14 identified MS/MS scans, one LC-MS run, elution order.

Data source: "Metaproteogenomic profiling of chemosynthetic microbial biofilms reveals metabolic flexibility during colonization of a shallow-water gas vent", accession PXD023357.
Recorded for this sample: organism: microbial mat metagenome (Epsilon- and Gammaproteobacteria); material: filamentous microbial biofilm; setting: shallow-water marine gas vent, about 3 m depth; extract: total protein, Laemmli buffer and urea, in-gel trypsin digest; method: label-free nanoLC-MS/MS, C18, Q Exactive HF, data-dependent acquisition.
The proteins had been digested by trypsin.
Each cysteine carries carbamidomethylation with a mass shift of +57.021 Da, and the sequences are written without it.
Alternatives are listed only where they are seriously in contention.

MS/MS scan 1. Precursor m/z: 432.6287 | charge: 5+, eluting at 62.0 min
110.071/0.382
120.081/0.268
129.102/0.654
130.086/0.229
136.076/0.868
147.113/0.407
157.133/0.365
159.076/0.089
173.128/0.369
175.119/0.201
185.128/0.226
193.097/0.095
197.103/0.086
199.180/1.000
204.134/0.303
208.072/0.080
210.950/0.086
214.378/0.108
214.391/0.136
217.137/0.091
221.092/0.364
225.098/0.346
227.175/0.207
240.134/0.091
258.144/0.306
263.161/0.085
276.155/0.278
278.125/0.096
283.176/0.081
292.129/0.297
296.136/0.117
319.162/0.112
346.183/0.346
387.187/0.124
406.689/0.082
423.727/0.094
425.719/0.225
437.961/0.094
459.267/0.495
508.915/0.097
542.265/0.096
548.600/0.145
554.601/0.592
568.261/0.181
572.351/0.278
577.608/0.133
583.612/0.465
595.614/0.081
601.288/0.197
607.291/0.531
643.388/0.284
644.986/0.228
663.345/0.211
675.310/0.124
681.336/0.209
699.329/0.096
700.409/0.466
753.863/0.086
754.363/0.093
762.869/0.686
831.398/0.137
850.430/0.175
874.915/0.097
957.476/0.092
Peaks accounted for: y1 +K (147.113), y2 +E (276.155), y4 +YE (568.261), y7 +PGK (850.430), y7 2+ (425.719), y11 2+ (681.336), y12 2+ +Y (762.869), y12 3+ (508.915), y13 2+ +H (831.398), y13 3+ (554.601), y14 2+ +S (874.915), y14 3+ (583.612), y15 3+ +A (607.291), y16 3+ +L (644.986), b2 +II (227.175), y1-H2O (129.102), y1-NH3 (130.086), y2-H2O (258.144), y3-H2O (387.187), y12-H2O 2+ (753.863), y12-NH3 2+ (754.363), a2 (199.180), int. LA-CO (157.133), int. AS (159.076), int. LA (185.128), int. SH-CO (197.103), int. SH (225.098), int. ASH-H2O (278.125), int. PGK (283.176), int. ASH (296.136), H immonium (110.071), Y immonium (136.076)
Best match: IILASHYERPEPGKYEEK, firm, 99%
Order taken from the database: E8-E11, P12-K14, Y15-E16

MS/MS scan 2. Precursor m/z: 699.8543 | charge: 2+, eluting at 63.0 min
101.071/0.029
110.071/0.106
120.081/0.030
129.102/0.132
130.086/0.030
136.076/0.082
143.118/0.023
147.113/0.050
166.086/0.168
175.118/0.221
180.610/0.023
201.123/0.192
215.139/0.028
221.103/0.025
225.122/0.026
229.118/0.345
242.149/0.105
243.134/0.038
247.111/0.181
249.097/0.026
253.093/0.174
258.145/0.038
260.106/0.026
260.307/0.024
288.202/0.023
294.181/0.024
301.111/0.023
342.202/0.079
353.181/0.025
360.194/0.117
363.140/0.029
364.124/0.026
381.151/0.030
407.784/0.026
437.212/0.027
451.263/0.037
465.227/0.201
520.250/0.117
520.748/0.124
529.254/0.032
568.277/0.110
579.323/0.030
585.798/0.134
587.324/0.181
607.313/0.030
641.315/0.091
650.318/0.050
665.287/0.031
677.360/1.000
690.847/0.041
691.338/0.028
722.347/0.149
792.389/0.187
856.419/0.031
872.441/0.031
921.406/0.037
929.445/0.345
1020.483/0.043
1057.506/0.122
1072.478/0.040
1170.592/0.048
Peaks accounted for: y1 +R (175.118), y2 +I (288.202), y3 +Y (451.263), y5 +PE (677.360), y6 +D (792.389), y7 +H (929.445), y7 2+ (465.227), y8 +Q (1057.506), y8 2+ (529.254), y9 +L (1170.592), y9 2+ (585.798), y10 2+ +E (650.318), b2 +VE (229.118), b3 +L (342.202), b5 +QH (607.313), b6 +D (722.347), y8-H2O 2+ (520.250), y8-NH3 2+ (520.748), y10-H2O 2+ (641.315), a2 (201.123), a5 (579.323), precursor-H2O 2+ (690.847), precursor-NH3 2+ (691.338), int. EL-CO (215.139), int. EL-H2O (225.122), int. LQ (242.149), int. EL (243.134), int. HD (253.093), int. QHD (381.151), Q immonium (101.071), H immonium (110.071), Y immonium (136.076)
Best match: VELQHDPEYIR, firm, 99%
Order taken from the database: P7-E8

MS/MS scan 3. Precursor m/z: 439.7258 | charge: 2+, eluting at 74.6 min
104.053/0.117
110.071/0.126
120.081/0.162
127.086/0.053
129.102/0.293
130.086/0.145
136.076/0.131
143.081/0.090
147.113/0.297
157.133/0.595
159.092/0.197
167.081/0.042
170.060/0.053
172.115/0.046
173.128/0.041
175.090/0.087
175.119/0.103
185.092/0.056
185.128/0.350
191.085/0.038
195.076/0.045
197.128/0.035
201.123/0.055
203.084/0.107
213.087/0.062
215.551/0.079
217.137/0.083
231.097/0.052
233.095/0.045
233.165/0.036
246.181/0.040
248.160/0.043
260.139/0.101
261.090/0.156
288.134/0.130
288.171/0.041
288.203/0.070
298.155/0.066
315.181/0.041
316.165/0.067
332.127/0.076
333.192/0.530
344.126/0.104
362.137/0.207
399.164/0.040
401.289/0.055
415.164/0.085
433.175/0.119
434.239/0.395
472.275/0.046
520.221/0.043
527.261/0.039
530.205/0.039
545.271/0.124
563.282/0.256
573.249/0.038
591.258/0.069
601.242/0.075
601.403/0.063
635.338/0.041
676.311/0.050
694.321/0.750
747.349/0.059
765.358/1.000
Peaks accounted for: y1 +K (147.113), y2 +W (333.192), y3 +T (434.239), y4 +E (563.282), y5 +M (694.321), y6 +A (765.358), b2 +IA (185.128), b3 +M (316.165), y1-H2O (129.102), y1-NH3 (130.086), y2-H2O (315.181), y4-H2O (545.271), y5-H2O (676.311), y6-H2O (747.349), b3-H2O (298.155), a2 (157.133), a3 (288.171), int. AM-CO (175.090), int. AM (203.084), int. ET-H2O (213.087), int. ET (231.097), int. ME-CO (233.095), int. TW-CO (260.139), int. ME (261.090), int. TW (288.134), int. AME (332.127), int. MET-H2O (344.126), int. MET (362.137), int. AMET (433.175), M immonium (104.053), W immonium (159.092)
Best match: IAMETWK, firm, 99%
Order taken from the database: none

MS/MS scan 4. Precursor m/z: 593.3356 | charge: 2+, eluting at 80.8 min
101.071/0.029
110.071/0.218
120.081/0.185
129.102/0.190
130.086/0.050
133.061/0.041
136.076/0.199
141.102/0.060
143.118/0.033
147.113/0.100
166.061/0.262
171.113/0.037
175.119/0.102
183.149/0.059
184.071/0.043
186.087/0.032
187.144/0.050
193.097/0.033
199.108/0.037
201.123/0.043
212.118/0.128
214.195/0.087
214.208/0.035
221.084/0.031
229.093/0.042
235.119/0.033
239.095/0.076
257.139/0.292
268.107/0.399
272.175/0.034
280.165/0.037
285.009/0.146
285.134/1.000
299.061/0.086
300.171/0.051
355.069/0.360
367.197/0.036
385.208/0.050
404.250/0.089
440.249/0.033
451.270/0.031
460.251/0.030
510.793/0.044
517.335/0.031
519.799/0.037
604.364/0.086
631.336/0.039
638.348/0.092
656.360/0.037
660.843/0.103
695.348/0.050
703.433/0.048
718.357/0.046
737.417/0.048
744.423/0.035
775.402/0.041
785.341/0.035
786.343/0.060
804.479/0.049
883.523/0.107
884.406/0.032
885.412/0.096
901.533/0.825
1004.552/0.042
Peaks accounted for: y1 +K (147.113), y4 +GTV (404.250), y5 +L (517.335), y6 +S (604.364), y7 +V (703.433), y8 +T (804.479), y9 +P (901.533), y9 2+ (451.270), y10 2+ +H (519.799), b2 +FH (285.134), y1-H2O (129.102), y1-NH3 (130.086), y9-H2O (883.523), y10-H2O 2+ (510.793), a2 (257.139), int. LG-CO (143.118), int. LG (171.113), int. PT (199.108), int. TV (201.123), int. HP (235.119), int. PTVS (385.208), H immonium (110.071), F immonium (120.081)
Best match: FHPTVSLGTVK, firm, 99%
Order taken from the database: G8-V10

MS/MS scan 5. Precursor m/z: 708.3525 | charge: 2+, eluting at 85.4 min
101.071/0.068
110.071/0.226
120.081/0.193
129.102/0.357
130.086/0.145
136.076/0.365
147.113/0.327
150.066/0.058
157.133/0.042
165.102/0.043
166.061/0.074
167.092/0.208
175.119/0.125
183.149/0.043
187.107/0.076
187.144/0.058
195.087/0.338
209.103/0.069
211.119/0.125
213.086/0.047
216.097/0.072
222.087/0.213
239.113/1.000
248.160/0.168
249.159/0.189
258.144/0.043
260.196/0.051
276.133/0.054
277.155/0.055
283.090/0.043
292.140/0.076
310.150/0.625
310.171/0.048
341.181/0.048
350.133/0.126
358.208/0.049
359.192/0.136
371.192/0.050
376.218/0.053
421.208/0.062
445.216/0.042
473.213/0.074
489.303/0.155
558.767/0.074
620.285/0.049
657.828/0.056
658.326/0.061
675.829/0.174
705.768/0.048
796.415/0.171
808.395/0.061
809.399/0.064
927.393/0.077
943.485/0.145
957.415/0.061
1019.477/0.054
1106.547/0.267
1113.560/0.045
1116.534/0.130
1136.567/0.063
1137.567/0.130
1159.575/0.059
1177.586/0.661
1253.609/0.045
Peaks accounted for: y1 +K (147.113), y2 +T (248.160), y3 +Q (376.218), y4 +L (489.303), y7 +SGY (796.415), y8 +F (943.485), y9 +Y (1106.547), y10 +A (1177.586), y11 2+ +H (657.828), b2 +TH (239.113), b3 +A (310.150), b4 +Y (473.213), b5 +F (620.285), b8 +SGY (927.393), y1-H2O (129.102), y1-NH3 (130.086), y3-H2O (358.208), y3-NH3 (359.192), y10-H2O (1159.575), b3-H2O (292.140), a2 (211.119), a4 (445.216), int. HA (209.103), int. YL-CO (249.159), int. YL (277.155), int. SGYL (421.208), Q immonium (101.071), H immonium (110.071), F immonium (120.081), Y immonium (136.076), y11 2+ 13C (658.326)
Best match: THAYFSGYLQTK, firm, 99%
Order taken from the database: S6-Y8

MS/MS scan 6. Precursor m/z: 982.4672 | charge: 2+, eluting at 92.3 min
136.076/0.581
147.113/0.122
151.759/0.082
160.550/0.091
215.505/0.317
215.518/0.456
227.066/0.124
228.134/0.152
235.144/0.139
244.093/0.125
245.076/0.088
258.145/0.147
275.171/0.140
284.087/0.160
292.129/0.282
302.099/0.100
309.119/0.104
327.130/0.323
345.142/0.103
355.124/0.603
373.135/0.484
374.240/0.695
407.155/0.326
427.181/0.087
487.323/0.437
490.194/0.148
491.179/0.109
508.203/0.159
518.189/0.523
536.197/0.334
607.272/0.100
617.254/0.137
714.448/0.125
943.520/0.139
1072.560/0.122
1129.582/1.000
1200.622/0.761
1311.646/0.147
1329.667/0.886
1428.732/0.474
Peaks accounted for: y1 +K (147.113), y2 +Q (275.171), y3 +V (374.240), y4 +I (487.323), y6 +NL (714.448), y8 +ND (943.520), y9 +E (1072.560), y10 +G (1129.582), y11 +A (1200.622), y12 +E (1329.667), y13 +V (1428.732), b2 +ED (245.076), b3 +G (302.099), b4 +A (373.135), b5 +Y (536.197), y2-NH3 (258.145), y12-H2O (1311.646), b2-H2O (227.066), b3-H2O (284.087), b4-H2O (355.124), b5-H2O (518.189), b6-H2O (617.254), a4 (345.142), a5 (508.203), int. NL (228.134), int. EN (244.093), int. GAY (292.129), int. DGAY (407.155), Y immonium (136.076)
Best match: EDGAYVEAGENDNLIVQK, firm, 99%
Order taken from the database: E1-D2, N11-D12, N13-L14

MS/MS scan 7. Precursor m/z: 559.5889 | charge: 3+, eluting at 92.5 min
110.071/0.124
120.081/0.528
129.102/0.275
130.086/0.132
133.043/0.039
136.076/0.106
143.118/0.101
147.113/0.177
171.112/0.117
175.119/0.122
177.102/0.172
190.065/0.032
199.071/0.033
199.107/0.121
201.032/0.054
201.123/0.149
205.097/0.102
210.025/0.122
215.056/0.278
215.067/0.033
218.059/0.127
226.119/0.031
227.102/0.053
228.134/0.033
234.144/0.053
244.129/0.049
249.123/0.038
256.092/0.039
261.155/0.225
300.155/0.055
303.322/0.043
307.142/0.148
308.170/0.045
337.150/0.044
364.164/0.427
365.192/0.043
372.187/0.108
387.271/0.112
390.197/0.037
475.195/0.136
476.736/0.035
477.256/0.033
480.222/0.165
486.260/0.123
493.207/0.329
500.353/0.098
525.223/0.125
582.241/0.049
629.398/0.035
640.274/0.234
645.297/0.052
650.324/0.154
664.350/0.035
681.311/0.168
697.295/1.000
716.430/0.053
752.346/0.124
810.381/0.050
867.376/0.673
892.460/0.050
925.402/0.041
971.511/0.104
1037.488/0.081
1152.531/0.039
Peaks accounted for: y1 +K (147.113), y2 +C (307.142), y3 +G (364.164), y4 +E (493.207), y5 +F (640.274), y6 +G (697.295), y7 +I (810.381), y8 +D (925.402), b2 +GC (218.059), b7 (681.311), b8 +A (752.346), b9 +D (867.376), b11 +IG (1037.488), y1-H2O (129.102), y1-NH3 (130.086), y4-H2O (475.195), a2 (190.065), int. GI-CO (143.118), int. GI (171.112), int. GF-CO (177.102), int. GF (205.097), int. IAD (300.155), int. HGI (308.170), H immonium (110.071), F immonium (120.081), C(cam) immonium (133.043)
Best match: GCGVHGIADIGFEGCK, firm, 99%
Order taken from the database: G1-C2, G3-I7

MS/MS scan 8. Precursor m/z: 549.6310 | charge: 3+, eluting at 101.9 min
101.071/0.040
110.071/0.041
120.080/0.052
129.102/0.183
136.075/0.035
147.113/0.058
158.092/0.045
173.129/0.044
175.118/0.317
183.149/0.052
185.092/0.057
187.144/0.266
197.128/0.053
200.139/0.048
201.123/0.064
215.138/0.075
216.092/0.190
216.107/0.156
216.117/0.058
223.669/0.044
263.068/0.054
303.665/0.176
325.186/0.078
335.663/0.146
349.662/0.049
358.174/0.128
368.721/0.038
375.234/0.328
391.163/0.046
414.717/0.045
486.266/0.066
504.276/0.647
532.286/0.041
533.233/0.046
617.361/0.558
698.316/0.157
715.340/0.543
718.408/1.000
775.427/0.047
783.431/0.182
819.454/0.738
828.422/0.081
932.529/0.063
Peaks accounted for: y1 +R (175.118), y3 +TV (375.234), y4 +E (504.276), y5 +I (617.361), y6 +T (718.408), y7 +T (819.454), b2 +M[+15.9949]D (263.068), b3 +K (391.163), b6 +PLN (715.340), b6 2+ (358.174), b7 +I (828.422), b7 2+ (414.717), y1-NH3 (158.092), y4-H2O (486.266), b6-NH3 (698.316), b6-NH3 2+ (349.662), int. TV-CO (173.129), int. IT-CO (187.144), int. IT-H2O (197.128), int. TV (201.123), int. IT (215.138), int. PLN (325.186)
Best match: M[+15.9949]DKPLNITTIETVR, firm, 99%
Order taken from the database: M1-D2, P4-N6, T12-V13

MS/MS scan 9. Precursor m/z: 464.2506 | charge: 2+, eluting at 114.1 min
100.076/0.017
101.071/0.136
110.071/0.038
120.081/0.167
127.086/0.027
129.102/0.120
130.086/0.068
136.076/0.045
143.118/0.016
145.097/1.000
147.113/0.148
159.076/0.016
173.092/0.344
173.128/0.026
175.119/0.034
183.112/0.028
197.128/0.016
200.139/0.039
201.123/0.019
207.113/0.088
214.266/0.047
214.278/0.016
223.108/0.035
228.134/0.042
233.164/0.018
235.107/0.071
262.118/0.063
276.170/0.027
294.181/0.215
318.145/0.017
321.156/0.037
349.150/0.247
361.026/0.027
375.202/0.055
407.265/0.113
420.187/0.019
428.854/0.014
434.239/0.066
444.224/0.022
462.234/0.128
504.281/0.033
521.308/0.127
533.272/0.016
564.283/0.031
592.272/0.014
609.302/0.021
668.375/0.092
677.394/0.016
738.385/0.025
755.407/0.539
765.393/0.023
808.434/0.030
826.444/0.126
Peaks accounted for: y1 +K (147.113), y2 +F (294.181), y3 +L (407.265), y4 +N (521.308), y5 +F (668.375), y6 +S (755.407), y7 +A (826.444), b2 +TA (173.092), y1-H2O (129.102), y1-NH3 (130.086), y2-H2O (276.170), y4-NH3 (504.281), y6-NH3 (738.385), y7-H2O (808.434), a2 (145.097), int. AS (159.076), int. NL-CO (200.139), int. SF-CO (207.113), int. NL (228.134), int. SF (235.107), int. FN (262.118), int. SFN (349.150), int. FNL (375.202), int. ASFN (420.187), int. SFNL (462.234), F immonium (120.081)
Best match: TASFNLFK, firm, 99%
Order taken from the database: none

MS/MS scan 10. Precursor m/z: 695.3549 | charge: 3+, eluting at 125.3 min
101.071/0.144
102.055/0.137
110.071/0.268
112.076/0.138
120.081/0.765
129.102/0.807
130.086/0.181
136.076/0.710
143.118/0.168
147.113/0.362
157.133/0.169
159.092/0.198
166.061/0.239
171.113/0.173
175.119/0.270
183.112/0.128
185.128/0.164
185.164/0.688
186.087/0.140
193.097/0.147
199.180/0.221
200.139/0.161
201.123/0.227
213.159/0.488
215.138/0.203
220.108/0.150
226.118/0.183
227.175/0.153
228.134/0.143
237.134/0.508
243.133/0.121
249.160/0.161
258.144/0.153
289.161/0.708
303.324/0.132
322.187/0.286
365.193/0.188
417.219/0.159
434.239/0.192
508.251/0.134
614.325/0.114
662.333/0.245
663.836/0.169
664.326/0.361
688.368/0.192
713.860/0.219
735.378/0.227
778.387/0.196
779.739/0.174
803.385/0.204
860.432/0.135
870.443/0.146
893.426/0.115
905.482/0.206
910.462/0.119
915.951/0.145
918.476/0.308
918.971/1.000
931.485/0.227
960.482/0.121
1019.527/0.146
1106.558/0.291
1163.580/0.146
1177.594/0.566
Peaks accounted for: y1 +K (147.113), y6 (688.368), y7 +D (803.385), y8 +K (931.485), y14 2+ (860.432), y16 3+ +HQ (662.333), b2 +VH (237.134), b3 +Q (365.193), b7 (893.426), y1-H2O (129.102), y1-NH3 (130.086), y2-NH3 (258.144), y15-NH3 2+ (915.951), b16-H2O 2+ (960.482), Q immonium (101.071), E immonium (102.055), H immonium (110.071), F immonium (120.081), W immonium (159.092)
Best match: VHQWNLDFIKDNELGQK, firm, 99%
Order taken from the database: W4-D7, F8-I9, N12-Q16

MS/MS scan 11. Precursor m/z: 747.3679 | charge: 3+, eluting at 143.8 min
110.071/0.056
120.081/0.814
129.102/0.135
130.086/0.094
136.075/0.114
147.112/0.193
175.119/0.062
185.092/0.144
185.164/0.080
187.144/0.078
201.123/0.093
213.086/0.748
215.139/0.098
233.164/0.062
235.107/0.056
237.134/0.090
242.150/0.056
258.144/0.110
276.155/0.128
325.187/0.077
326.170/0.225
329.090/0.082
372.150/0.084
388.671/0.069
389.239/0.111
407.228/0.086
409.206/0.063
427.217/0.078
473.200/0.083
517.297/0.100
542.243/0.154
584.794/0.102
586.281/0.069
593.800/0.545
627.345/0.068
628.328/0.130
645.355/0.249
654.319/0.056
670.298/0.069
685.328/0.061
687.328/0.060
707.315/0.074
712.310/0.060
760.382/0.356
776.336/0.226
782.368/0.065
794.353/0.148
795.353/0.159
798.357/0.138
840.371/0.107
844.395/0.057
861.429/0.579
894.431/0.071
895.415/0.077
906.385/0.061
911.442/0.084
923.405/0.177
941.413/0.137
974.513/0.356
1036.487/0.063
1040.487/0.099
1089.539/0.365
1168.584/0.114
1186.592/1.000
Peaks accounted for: y1 +K (147.112), y2 +E (276.155), y3 +I (389.239), y4 +Q (517.297), y5 +Q (645.355), y6 +D (760.382), y7 +T (861.429), y8 +L (974.513), y9 +D (1089.539), y10 +P (1186.592), y10 2+ (593.800), b2 +LT (215.139), b6 (707.315), b7 +S (794.353), b8 +F (941.413), y1-H2O (129.102), y1-NH3 (130.086), y2-H2O (258.144), y5-H2O (627.345), y5-NH3 (628.328), y7-NH3 (844.395), y10-H2O (1168.584), y10-H2O 2+ (584.794), b3-H2O (325.187), b3-NH3 (326.170), b5-H2O (542.243), b7-H2O (776.336), b8-H2O (923.405), b9-H2O (1036.487), a2 (187.144), int. PD-CO (185.092), int. PD (213.086), int. FS (235.107), int. QI (242.150), int. DQQ (372.150), int. PDLT (427.217), int. TDQQ (473.200), int. PDLTDQ (670.298), F immonium (120.081)
Best match: LTQGCFSFLPDLTDQQIEK, firm, 99%
Order taken from the database: L1-T2, Q3-F6

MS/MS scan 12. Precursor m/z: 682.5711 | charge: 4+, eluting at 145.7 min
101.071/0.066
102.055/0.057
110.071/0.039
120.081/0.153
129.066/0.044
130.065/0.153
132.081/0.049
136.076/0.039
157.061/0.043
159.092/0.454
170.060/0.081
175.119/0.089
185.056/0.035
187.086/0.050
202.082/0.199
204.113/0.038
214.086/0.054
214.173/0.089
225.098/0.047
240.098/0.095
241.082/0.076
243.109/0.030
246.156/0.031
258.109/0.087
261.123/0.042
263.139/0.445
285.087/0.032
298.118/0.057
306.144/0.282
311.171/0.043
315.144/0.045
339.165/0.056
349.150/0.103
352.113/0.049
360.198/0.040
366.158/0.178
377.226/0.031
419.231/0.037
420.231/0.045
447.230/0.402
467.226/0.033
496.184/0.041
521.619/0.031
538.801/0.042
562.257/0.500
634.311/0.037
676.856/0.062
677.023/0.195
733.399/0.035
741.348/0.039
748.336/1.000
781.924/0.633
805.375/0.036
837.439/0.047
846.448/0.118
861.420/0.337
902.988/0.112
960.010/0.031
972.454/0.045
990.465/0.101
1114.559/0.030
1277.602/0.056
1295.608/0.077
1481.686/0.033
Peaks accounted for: y1 +R (175.119), y2 +A (246.156), y3 +N (360.198), y4 +S (447.230), y5 +D (562.257), y6 +W (748.336), y7 +I (861.420), y8 +E (990.465), b2 +SN (202.082), b3 +F (349.150), b4 +M[+15.9949] (496.184), b8 (972.454), b11 +HSV (1295.608), b12 +W (1481.686), b12 2+ (741.348), b13 2+ +Q (805.375), y6-NH3 2+ (366.158), b2-NH3 (185.056), b11-H2O (1277.602), int. HS (225.098), int. QE-H2O (240.098), int. QE (258.109), int. WQ (315.144), Q immonium (101.071), E immonium (102.055), H immonium (110.071), F immonium (120.081), Y immonium (136.076), W immonium (159.092)
Best match: SNFM[+15.9949]SYLIHSVWQQEIWDSNAR, firm, 99%
Order taken from the database: S1-N2, S5-I8, H9-V11

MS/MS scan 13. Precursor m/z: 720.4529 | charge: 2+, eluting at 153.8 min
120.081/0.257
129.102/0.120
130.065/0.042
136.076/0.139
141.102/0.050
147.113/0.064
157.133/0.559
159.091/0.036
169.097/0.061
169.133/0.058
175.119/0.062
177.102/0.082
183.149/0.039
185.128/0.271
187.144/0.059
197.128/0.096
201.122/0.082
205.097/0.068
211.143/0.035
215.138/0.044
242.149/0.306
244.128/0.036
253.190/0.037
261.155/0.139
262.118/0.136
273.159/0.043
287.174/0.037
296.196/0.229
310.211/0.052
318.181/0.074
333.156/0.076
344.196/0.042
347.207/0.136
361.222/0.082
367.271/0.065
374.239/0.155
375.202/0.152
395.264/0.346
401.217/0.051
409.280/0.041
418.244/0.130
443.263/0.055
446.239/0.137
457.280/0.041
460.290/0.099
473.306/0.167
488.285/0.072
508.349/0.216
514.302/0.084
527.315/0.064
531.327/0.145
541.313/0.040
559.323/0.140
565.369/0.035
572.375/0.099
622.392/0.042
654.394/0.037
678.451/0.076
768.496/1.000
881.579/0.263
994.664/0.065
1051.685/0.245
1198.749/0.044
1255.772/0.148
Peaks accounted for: y1 +K (147.113), y2 +N (261.155), y3 +I (374.239), y4 +V (473.306), y5 +V (572.375), y7 +PV (768.496), y8 +I (881.579), y9 +L (994.664), y10 +G (1051.685), y11 +F (1198.749), y12 +G (1255.772), b2 +AI (185.128), b3 +G (242.149), b5 +FG (446.239), b6 +L (559.323), y1-H2O (129.102), y2-NH3 (244.128), b6-H2O (541.313), b7-H2O (654.394), a2 (157.133), a5 (418.244), a6 (531.327), int. PV-CO (169.133), int. GF-CO (177.102), int. IP-CO (183.149), int. PV (197.128), int. GF (205.097), int. IP (211.143), int. GFG (262.118), int. PVV (296.196), int. IPV (310.211), int. IGF (318.181), int. IGFG (375.202), int. PVVV (395.264), int. IPVV (409.280), int. PVVVI (508.349), int. PVVVIN (622.392), F immonium (120.081)
Best match: AIGFGLIPVVVINK, firm, 99%
Order taken from the database: A1-I2, P8-V9

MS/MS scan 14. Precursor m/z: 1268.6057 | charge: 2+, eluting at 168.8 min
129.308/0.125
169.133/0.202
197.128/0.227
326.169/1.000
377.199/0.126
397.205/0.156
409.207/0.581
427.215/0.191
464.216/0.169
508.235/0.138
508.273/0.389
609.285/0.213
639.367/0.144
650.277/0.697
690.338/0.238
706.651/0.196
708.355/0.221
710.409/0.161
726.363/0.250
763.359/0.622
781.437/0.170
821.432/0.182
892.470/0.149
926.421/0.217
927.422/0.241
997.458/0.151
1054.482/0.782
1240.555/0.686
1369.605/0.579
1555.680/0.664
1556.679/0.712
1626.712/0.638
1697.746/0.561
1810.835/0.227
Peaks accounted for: y4 (464.216), y6 +GE (650.277), y7 +L (763.359), y8 +Y (926.421), y9 +A (997.458), y10 +G (1054.482), y11 +W (1240.555), y12 +E (1369.605), y13 +W (1555.680), y14 +A (1626.712), y15 +A (1697.746), y16 +L (1810.835), b4 (397.205), b7 +ETV (726.363), b5-H2O (508.235), b6-H2O (609.285), b7-H2O (708.355), b8-H2O (821.432), b9-H2O (892.470), int. PV-CO (169.133), int. PV (197.128), int. PVE (326.169), int. PVET (427.215), int. PVETVL (639.367), y8 13C (927.422), y13 13C (1556.679)
Best match: EAPVETVLAAWEWGAYLGEEGMK, firm, 99%
Order taken from the database: E1-V4, E5-V7, G18-E19, E20-K23